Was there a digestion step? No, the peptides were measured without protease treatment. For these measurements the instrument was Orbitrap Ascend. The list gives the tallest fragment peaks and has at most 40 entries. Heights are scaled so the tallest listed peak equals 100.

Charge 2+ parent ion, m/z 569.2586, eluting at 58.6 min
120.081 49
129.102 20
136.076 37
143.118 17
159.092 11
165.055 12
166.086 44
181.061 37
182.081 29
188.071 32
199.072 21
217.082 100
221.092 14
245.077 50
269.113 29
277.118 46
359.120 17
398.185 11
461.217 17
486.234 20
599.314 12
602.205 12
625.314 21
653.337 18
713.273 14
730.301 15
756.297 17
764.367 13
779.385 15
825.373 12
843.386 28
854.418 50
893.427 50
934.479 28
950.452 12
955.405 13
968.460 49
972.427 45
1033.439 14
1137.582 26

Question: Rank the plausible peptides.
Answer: DENENKIEF
Reliability: confident

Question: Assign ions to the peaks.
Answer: 120.081 is imm(F) | 166.086 is y1 | 217.082 is a2 | 245.077 is b2 | 277.118 is y2-H2O | 359.120 is b3 | 602.205 is b5 | 713.273 is b6-NH3 | 730.301 is b6 | 825.373 is b7-H2O | 843.386 is b7 | 955.405 is b8-NH3 | 972.427 is b8
Likely co-fragmented peptide: AVNPRDPPSW/2 at m/z 569.79, with 486.234 is y4 | 653.337 is b6 | 854.418 is y7 | 934.479 is b9 | 968.460 is y8